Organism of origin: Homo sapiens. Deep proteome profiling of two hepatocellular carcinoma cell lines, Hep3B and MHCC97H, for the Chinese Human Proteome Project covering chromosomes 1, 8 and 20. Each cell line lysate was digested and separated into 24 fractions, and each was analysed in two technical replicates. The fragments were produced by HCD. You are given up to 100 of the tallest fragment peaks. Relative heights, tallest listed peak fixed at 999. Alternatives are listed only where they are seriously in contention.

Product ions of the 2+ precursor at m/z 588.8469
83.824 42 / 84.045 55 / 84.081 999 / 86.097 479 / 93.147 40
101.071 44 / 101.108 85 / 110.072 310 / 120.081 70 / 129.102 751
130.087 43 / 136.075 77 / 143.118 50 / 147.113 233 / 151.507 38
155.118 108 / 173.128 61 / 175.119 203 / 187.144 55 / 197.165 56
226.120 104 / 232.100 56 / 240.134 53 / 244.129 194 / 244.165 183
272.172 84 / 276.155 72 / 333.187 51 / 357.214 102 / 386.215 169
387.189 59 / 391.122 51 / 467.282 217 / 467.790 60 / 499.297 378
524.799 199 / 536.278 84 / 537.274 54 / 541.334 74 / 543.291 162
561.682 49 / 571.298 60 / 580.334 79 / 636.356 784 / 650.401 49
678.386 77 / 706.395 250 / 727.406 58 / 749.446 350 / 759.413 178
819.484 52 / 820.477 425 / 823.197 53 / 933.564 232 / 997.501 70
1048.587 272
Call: KDIALHLNPR [0.99]
Elemental formula: C52H89N17O14
Monoisotopic mass: 1175.6775 Da
Cleavages seen: 9 of 9
From protein: Galectin-8 (LGALS8, O00214)
Protein's organism: Homo sapiens
Residues whose order the peaks leave open: none
Matched peaks: 84.081 is K-NH3 immonium; 86.097 is L/I immonium; 101.108 is a1; 110.072 is H immonium; 175.119 is y1; 226.120 is b2-H2O; 244.129 is b2; 272.172 is y2; 357.214 is b3; 386.215 is y3; 467.282 is y8(2+); 499.297 is y4; 524.799 is y9(2+); 541.334 is b5; 580.334 is precursor-NH3(2+); 636.356 is y5; 650.401 is a6; 678.386 is b6; 749.446 is y6; 820.477 is y7; 933.564 is y8; 1048.587 is y9